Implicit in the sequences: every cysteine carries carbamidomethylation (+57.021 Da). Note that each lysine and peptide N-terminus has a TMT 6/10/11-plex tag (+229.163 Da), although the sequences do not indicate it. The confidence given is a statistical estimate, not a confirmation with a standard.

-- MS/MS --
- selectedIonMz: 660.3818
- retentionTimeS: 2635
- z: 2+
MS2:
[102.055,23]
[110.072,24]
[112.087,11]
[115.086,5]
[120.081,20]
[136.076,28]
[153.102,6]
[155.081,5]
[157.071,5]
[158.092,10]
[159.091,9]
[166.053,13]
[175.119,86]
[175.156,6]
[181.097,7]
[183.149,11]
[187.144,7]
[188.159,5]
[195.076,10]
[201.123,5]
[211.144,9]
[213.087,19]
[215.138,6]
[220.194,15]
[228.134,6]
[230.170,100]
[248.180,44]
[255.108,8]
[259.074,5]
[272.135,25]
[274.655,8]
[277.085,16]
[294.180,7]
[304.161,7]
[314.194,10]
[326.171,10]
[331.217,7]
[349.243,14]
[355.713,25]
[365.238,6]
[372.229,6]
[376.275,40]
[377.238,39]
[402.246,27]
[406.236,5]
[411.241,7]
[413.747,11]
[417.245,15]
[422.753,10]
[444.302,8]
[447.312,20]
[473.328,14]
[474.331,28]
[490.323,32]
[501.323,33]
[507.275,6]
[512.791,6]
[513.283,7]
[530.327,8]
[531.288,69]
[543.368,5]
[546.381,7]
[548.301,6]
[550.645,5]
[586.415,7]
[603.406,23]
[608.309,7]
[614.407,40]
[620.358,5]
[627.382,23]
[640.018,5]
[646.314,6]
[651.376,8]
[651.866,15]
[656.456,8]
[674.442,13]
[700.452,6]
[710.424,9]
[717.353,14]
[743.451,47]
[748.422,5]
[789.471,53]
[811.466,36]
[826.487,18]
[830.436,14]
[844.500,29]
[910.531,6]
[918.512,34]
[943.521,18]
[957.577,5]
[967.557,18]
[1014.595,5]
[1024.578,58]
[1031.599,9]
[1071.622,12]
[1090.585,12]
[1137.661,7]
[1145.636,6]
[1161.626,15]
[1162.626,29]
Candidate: FLLADEINR
Certainty: confident, 99%
Mods: only the fixed ones
Precursor error: +3.2 ppm
Intensity explained: 40%
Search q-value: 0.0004
Observed mass: 1318.749 Da
Order not shown by the fragments: none
Marked peaks:
102.055	E immonium
112.087	R-NH3 immonium
120.081	F immonium
158.092	y1-NH3
175.119	y1
230.170	tag ion
272.135	y2-NH3
349.243	a1
377.238	b1
402.246	y3
490.323	b2
531.288	y4
603.406	b3
646.314	y5
651.376	p-H2O^2+
651.866	p-NH3^2+
674.442	b4
717.353	y6
789.471	b5
830.436	y7
918.512	b6
943.521	y8
1031.599	b7
1145.636	b8

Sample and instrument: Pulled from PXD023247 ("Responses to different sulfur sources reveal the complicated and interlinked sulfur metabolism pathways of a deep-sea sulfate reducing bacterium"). The sample is from Oceanidesulfovibrio marinus. Recorded for this sample: run type: fraction series; strain: CS1; material: cells. Peptides were produced with trypsin as the protease. Which instrument and fragmentation? Q Exactive Plus and HCD.